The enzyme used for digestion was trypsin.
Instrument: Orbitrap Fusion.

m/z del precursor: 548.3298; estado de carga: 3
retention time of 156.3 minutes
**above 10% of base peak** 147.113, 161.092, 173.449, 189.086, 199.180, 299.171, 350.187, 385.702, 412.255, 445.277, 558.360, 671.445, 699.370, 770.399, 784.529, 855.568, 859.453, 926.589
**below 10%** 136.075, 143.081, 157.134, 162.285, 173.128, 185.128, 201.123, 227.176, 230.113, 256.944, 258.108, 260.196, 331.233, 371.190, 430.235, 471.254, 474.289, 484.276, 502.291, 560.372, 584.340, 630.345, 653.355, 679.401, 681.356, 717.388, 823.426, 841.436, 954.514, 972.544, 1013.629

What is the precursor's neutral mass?
Take the m/z, subtract 1.00728, multiply what remains by 3, and you get 1641.968 Da.

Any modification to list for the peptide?
No, there is none to report.

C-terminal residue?
K = lysine.

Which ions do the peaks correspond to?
{"int(AA)": 143.08, "y1": 147.11, "int(AL-CO)": 157.13, "a2": 161.09, "int(SL-CO)": 173.13, "int(AL)": 185.13, "b2": 189.09, "int(LL-CO)": 199.18, "int(SL)": 201.12, "int(LL)": 227.18, "int(ASA)": 230.11, "b3-H2O": 258.11, "y2": 260.20, "int(LNA)": 299.17, "y3": 331.23, "b4-H2O": 371.19, "int(LLNA)": 412.26, "y4": 445.28, "a5": 474.29, "b5-H2O": 484.28, "b5": 502.29, "y5": 558.36, "b7": 630.35, "y6": 671.45, "b8-H2O": 699.37, "b9-H2O": 770.40, "y7": 784.53, "b10-H2O": 841.44, "y8": 855.57, "b10": 859.45, "b11": 972.54, "y10": 1013.63}

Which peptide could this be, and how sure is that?
TSSLLGASAALLLNAIK
Confidence: confident
Other contenders: none

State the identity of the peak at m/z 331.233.
m/z 331.233 corresponds to y3, i.e. the last 3 residues (AIK), charge 1+.